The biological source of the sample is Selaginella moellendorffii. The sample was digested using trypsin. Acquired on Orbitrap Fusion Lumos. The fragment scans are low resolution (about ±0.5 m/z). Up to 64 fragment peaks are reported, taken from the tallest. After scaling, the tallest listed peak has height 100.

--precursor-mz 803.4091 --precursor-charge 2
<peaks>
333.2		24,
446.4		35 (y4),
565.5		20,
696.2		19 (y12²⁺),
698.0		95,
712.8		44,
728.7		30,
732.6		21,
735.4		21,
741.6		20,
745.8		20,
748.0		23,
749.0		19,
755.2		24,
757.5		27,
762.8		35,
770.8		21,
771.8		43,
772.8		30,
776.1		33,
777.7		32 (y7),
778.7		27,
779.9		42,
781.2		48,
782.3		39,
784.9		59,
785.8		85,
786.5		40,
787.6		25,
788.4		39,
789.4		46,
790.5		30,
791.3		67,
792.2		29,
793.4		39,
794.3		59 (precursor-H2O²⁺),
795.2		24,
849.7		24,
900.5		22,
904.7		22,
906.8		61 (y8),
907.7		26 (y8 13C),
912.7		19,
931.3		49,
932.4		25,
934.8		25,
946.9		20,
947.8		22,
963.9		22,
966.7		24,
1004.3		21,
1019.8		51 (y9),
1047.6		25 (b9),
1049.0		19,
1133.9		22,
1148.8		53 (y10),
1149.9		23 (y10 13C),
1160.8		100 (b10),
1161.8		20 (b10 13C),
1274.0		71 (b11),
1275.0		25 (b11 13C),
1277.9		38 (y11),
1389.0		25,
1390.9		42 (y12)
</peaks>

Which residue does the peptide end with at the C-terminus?
Lysine (K)

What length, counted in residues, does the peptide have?
Residue count: 14.

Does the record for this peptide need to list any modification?
Yes, it bears oxidation on M8.

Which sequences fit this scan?
SQIEELEM(+15.99)ALLDAK, near certain

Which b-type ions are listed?
b9, b10 and b11.

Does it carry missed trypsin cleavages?
No.

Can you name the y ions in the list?
y4, y7, y8, y9, y10, y11 and y12.